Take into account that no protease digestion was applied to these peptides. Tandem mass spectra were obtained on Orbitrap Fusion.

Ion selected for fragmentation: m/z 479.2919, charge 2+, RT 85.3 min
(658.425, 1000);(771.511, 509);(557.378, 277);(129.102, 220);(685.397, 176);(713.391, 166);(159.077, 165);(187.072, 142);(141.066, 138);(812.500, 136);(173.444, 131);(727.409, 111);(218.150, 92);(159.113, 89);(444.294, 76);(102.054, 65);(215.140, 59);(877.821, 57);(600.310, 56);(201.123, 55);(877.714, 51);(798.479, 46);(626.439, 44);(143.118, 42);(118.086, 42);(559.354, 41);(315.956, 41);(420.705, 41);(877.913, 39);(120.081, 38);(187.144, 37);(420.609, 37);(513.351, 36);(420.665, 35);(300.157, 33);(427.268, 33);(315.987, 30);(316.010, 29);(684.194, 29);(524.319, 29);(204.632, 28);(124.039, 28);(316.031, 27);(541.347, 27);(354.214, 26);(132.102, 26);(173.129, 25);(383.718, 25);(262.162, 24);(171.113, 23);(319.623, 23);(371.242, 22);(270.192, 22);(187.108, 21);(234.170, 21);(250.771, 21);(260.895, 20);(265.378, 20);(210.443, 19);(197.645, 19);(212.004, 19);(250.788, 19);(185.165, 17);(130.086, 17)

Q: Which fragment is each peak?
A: 118.086 is y1 +V; 444.294 is y4 +RGL; 557.378 is y5 +L; 658.425 is y6 +T; 771.511 is y7 +I; 187.072 is b2 +GE; 300.157 is b3 +I; 727.409 is b7; 427.268 is y4-NH3; 159.077 is a2; 143.118 is int(GL-CO); 171.113 is int(GL); 187.144 is int(IT-CO); 215.140 is int(IT); 270.192 is int(LR); 371.242 is int(TLR); 102.054 is imm E

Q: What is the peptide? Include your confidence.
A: GEITLRGLV (confidence 99%)

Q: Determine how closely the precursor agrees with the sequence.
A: m/z (calc) = 479.2900; error = +3.9 ppm.

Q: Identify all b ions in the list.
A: b2, b3 and b7.

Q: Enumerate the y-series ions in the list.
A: y1, y4, y5, y6 and y7.

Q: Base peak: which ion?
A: The annotation at m/z 658.425 is y6, which stands for the last 6 residues (TLRGLV), charge 1+.